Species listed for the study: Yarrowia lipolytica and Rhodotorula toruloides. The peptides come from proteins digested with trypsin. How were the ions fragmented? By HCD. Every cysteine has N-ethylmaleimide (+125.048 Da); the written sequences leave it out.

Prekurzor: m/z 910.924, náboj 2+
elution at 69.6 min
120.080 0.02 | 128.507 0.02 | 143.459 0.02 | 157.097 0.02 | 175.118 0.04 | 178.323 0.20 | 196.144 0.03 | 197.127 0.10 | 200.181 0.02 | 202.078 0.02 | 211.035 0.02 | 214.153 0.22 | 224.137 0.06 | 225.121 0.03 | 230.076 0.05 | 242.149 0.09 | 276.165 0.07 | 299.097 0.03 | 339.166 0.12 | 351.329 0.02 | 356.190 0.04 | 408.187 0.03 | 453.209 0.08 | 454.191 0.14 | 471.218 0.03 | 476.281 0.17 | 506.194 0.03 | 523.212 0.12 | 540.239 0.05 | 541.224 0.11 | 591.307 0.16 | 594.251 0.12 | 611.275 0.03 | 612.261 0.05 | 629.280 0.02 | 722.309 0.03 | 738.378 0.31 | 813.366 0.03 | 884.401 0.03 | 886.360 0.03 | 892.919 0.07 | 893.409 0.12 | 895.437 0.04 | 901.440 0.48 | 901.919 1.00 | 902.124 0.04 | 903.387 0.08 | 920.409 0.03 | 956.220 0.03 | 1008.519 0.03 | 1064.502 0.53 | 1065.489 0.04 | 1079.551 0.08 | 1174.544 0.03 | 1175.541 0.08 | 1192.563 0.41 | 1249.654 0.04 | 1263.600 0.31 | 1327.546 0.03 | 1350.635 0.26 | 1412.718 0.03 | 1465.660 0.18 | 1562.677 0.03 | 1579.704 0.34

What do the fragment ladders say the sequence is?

For precursor m/z 910.924 and charge 2+: neutral mass 1819.833 Da.

y series read C-terminus first; origin at water plus a proton (19.018):
y1 175.118: +156.100 = R
y2 276.165: +101.047 = T
y4 476.281: +200.116 = a gap that may be L/I + S, or T + V (this step gives no order)
y5 591.307: +115.026 = D
y6 738.378: +147.071 = F
y7 901.440: +163.062 = Y
y8 1064.502: +163.062 = Y
y9 1192.563: +128.061 = Q
y10 1263.600: +71.037 = A
y11 1350.635: +87.035 = S
y12 1465.660: +115.025 = D
y13 1579.704: +114.044 = N
Going from the last y ion to the whole peptide (MH+): 241.14 = a gap that may be L/I + Q (this step gives no order)

b series, N-terminal end first, starting from the mass of a proton (1.007):
b2 242.149: +241.142 = a gap that may be L/I + Q (this step gives no order)
b3 356.190: +114.041 = N
b4 471.218: +115.028 = D
b6 629.280: +158.062 = a gap that may be A + S, or G + T (this step gives no order)
b8 920.409: +291.129 = a gap that may be Q + Y (this step gives no order)

Together the steps give [241.142 Da]NDSAQYYFD[200.116 Da]TR, with each open stretch written as its mass.

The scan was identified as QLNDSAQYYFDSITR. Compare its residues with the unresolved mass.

Gap 241.142 -> QL (241.143)
Gap 200.116 -> SI (200.116)
Total: 1819.838 Da calculated, 1819.833 Da from the precursor.

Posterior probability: 99%
Explained peaks:
imm. F	120.08
y1	175.12
a2	214.15
b2-H2O	224.14
b2-NH3	225.12
internal-ND	230.08
b2	242.15
y2	276.17
b3-NH3	339.17
b3	356.19
b4-H2O	453.21
b4-NH3	454.19
b4	471.22
y4	476.28
b5-H2O	540.24
b5-NH3	541.22
y5	591.31
b6-H2O	611.28
b6-NH3	612.26
b6	629.28
y6	738.38
y7-NH3	884.40
y7	901.44
p-H2O 2+	901.92
b8-NH3	903.39
b8	920.41
y8	1064.50
y9-H2O	1174.54
y9-NH3	1175.54
y9	1192.56
y10	1263.60
b11-H2O	1327.55
y11	1350.64
y12	1465.66
y13-NH3	1562.68
y13	1579.70